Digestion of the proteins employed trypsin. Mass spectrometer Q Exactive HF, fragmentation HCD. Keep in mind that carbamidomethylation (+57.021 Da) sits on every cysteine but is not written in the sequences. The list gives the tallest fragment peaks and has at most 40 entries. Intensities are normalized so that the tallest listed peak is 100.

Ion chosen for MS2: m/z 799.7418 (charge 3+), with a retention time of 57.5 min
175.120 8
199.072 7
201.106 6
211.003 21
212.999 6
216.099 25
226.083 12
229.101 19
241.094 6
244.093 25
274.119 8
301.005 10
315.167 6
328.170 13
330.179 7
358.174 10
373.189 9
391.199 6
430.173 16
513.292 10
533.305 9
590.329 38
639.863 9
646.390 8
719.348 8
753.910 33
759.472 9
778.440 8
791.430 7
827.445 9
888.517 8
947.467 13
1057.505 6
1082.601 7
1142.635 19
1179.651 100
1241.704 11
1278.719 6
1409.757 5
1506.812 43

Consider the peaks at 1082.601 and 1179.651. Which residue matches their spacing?
The match is proline (P): gap 97.050, residue mass 97.053.

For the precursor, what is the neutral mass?
It comes to 2396.204 Da, via (m/z − 1.00728) × 3.

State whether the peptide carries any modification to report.
No reportable modification.

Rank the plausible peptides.
  NEWGGSLFPMVPGHEIIGTVTR	0.99

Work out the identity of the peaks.
175.120 [y_1], 533.305 [y_5], 646.390 [y_6], 759.472 [y_7], 888.517 [y_8], 513.292 [y_9 2+], 1082.601 [y_10], 1179.651 [y_11], 590.329 [y_11 2+], 1278.719 [y_12], 639.863 [y_12 2+], 1409.757 [y_13], 1506.812 [y_14], 753.910 [y_14 2+], 827.445 [y_15 2+], 244.093 [b_2], 430.173 [b_3], 226.083 [b_2-H2O], 216.099 [a_2], 201.106 [int(PM-CO)], 229.101 [int(PM)], 315.167 [int(GGSL)], 328.170 [int(PMV)]

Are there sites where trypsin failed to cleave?
No missed cleavages.

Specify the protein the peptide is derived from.
Alcohol dehydrogenase, NADP-dependent (adhC, A0A0S4KQ73), residues 50 to 71.

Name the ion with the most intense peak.
The peak at m/z 1179.651 is assigned to y_11, which represents the last 11 residues (PGHEIIGTVTR), charge 1+.